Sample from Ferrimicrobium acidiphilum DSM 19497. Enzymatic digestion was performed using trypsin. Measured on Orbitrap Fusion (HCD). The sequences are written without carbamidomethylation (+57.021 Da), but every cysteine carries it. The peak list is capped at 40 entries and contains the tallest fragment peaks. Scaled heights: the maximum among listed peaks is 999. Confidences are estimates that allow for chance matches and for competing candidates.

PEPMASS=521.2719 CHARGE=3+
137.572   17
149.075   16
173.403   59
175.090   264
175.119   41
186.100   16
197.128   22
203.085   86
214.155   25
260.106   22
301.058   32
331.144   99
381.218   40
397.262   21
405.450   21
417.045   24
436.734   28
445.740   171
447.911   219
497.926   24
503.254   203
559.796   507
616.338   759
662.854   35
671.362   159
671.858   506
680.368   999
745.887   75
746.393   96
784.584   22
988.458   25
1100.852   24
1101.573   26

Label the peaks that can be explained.
y1+ +R at 175.119, y6++ at 381.218, y7++ +E at 445.740, y8++ +D at 503.254, y9++ +I at 559.796, y10++ +I at 616.338, y11++ +Q at 680.368, y12++ +M at 745.887, b2+ +AM at 203.085, b3+ +Q at 331.144, y7-H2O++ at 436.734, y11-H2O++ at 671.362, y11-NH3++ at 671.858, a2+ at 175.090, internal MQ at 260.106, y12++ 13C at 746.393

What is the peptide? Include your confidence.
AMQIIDELESTRR - high